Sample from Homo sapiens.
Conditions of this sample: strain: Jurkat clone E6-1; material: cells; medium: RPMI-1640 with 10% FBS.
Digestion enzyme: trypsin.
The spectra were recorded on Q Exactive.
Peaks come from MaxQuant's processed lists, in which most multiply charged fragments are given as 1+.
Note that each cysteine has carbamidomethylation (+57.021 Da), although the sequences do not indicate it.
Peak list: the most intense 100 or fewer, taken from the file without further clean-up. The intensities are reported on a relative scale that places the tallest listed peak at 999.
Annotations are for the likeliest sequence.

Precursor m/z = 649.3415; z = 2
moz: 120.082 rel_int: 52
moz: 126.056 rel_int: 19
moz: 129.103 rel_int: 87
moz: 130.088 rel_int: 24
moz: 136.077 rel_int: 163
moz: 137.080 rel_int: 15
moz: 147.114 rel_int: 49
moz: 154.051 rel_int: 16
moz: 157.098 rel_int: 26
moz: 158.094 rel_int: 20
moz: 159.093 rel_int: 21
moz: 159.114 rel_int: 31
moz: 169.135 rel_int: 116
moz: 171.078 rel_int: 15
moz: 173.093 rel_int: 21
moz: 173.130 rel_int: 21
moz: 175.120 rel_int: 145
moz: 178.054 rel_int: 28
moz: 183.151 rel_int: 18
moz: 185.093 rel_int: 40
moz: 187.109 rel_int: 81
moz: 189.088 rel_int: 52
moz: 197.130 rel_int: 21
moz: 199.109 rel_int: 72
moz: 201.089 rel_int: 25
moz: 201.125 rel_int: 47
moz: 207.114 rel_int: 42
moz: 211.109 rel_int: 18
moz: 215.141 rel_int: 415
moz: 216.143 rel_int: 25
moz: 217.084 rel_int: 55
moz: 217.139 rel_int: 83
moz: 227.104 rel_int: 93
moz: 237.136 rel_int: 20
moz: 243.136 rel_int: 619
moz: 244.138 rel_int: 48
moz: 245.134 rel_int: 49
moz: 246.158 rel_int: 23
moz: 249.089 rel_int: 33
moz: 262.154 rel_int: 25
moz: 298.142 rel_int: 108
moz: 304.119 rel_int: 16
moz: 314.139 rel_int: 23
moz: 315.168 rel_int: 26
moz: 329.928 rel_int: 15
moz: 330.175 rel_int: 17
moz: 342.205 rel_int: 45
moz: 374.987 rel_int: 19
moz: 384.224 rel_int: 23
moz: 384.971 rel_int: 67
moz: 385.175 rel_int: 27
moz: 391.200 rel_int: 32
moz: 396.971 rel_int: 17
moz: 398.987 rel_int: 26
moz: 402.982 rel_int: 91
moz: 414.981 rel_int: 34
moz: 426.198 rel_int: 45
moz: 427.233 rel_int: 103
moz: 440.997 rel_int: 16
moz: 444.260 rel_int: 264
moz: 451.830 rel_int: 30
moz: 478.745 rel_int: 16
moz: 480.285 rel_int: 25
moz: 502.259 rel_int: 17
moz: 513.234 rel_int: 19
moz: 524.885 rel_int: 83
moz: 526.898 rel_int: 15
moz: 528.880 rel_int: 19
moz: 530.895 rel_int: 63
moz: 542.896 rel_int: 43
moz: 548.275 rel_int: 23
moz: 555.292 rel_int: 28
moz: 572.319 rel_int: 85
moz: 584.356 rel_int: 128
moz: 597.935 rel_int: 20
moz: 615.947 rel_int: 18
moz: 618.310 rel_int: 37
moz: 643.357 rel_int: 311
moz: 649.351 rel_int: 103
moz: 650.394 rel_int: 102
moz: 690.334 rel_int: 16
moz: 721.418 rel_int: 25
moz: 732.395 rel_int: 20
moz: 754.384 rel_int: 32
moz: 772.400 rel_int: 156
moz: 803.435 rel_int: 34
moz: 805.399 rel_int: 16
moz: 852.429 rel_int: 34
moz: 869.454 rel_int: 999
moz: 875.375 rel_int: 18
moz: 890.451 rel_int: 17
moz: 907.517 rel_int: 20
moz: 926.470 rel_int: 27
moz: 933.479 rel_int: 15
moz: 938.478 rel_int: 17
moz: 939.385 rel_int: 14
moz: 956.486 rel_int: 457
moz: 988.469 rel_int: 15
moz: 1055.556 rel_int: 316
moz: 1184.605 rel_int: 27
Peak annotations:
int(SP-CO)	157.098
y1-NH3	158.094
int(VS-CO)	159.114
int(TA)	173.093
y1	175.120
int(SP)	185.093
int(VS)	187.109
int(PT)	199.109
int(EA)	201.089
a2	215.141
a2+i	216.143
int(PE)	227.104
b2	243.136
b2+i	244.138
y2	246.158
int(PEA)	298.142
int(SPE)	314.139
b3	342.205
int(SPEA)	385.175
y4-NH3	427.233
y4	444.260
y9²⁺	478.745
y5-NH3	555.292
y5	572.319
y6	643.357
y7-H2O	754.384
y7	772.400
y8-NH3	852.429
y8	869.454
b9-H2O	933.479
y9-H2O	938.478
y9	956.486
y10	1055.556
y11	1184.605
Call: LEVSPEAQPTAR
Confidence: 99%
Modified residues: none
Elemental formula: C55H92N16O20
Bond coverage: 10 of 11
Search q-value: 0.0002
Protein: Rab11 family-interacting protein 1 (RAB11FIP1, Q6WKZ4)
Residues: 542-553
Protein's organism: Homo sapiens
Neutral mass: 1296.668 Da